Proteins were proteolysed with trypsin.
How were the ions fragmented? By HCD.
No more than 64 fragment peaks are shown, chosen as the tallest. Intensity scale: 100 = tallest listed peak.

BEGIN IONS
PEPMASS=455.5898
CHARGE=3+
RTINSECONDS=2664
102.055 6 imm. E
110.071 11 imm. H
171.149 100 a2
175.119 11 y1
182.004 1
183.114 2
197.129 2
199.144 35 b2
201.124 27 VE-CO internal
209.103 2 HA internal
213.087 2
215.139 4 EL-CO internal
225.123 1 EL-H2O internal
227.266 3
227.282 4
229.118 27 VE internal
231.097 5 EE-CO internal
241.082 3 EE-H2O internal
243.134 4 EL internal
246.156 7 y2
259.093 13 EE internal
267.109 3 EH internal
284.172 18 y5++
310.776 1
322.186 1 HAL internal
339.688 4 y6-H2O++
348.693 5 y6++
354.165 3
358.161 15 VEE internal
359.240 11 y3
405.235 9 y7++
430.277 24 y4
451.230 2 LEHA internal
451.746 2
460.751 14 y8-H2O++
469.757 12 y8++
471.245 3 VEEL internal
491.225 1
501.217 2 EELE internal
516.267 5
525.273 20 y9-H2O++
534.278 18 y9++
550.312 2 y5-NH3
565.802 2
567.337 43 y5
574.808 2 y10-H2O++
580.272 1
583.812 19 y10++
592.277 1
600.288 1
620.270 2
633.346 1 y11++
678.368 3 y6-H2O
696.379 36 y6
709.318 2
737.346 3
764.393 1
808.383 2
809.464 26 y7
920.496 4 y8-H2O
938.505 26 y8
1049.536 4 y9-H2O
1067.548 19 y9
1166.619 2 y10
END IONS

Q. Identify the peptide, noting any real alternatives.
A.
1. VVVEELEHALAR (prob. 0.99)

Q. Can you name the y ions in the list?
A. y1, y2, y3, y4, y5, y6, y7, y8, y9, y10 and y11.